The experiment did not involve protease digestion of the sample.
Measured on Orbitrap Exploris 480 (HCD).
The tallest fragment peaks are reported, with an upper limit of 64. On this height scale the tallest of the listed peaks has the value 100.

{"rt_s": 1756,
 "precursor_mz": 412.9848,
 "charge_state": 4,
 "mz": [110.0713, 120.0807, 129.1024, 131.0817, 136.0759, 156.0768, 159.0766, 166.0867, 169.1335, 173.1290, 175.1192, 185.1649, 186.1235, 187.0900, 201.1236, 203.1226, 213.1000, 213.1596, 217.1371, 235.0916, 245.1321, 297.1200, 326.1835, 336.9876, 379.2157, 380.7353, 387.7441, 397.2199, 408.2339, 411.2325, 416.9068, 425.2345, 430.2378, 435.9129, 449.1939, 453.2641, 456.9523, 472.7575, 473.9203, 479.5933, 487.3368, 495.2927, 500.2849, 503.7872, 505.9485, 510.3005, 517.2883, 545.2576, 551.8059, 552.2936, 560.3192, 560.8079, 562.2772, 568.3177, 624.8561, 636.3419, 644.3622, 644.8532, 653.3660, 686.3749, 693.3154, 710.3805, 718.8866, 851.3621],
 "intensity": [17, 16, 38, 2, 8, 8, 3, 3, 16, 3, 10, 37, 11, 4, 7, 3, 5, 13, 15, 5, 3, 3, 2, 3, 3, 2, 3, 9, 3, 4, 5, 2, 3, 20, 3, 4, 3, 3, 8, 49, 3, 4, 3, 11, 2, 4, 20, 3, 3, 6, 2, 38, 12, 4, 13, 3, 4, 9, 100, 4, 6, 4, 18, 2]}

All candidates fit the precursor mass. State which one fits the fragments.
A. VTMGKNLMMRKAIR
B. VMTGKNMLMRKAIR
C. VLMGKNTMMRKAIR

Answer: C, VLMGKNTMMRKAIR. How many b and y ions match? 6 for A, 4 for B and 14 for C.

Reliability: 99%
Fragment ions:
m/z 175.1192: y1
m/z 185.1649: a2
m/z 186.1235: internal GK
m/z 213.1596: b2
m/z 217.1371: internal LM-CO
m/z 245.1321: internal LM
m/z 387.7441: y6++
m/z 416.9068: y10+++
m/z 435.9129: y11+++
m/z 453.2641: y7++
m/z 479.5933: y12+++
m/z 487.3368: y4
m/z 503.7872: y8++
m/z 517.2883: y13+++
m/z 551.8059: y9-H2O++
m/z 552.2936: y9-NH3++
m/z 560.8079: y9++
m/z 624.8561: y10++
m/z 644.3622: y11-H2O++
m/z 644.8532: y11-NH3++
m/z 653.3660: y11++
m/z 710.3805: y12-NH3++
m/z 718.8866: y12++